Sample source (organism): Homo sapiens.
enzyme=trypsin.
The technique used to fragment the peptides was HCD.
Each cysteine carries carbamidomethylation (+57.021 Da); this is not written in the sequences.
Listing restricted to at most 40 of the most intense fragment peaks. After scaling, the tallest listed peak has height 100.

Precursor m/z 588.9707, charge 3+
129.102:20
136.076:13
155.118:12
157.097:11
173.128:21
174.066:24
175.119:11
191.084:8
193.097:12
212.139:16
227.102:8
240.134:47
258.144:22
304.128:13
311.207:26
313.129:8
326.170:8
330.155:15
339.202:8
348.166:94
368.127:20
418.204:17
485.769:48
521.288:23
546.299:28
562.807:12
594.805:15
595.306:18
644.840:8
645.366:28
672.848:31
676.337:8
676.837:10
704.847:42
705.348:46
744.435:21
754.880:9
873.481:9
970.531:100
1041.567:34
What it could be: {"VGTVGYM[Oxidation]APEVVKNER": "99%"}
Modifications: oxidation on M7
Calculated monoisotopic mass: 1763.8876 Da
Mass error: +1.5 ppm
Matched intensity: 71%
Backbone bonds with an ion: 13 of 15
Protein match: G protein-coupled receptor kinase 6 (GRK6, P43250)
Location: 346-361
Taxon: Homo sapiens
Observed mass: 1763.890 Da
Order not fixed by the main ion series: V1-G2, N14-E15
Fragment annotation: 129.102 is a2, 136.076 is imm Y, 157.097 is b2, 175.119 is y1, 227.102 is PE internal, 240.134 is b3-H2O, 258.144 is b3, 326.170 is PEV internal, 339.202 is b4-H2O, 368.127 is GYM[Oxidation] internal, 418.204 is y3, 485.769 is y8²⁺, 521.288 is y9²⁺, 546.299 is y4, 562.807 is y10-CH4SO²⁺, 594.805 is y10²⁺, 595.306 is y10²⁺ 13C, 645.366 is y5, 672.848 is y12-CH4SO²⁺, 676.337 is y11²⁺, 676.837 is y11²⁺ 13C, 704.847 is y12²⁺, 705.348 is y12²⁺ 13C, 744.435 is y6, 873.481 is y7, 970.531 is y8, 1041.567 is y9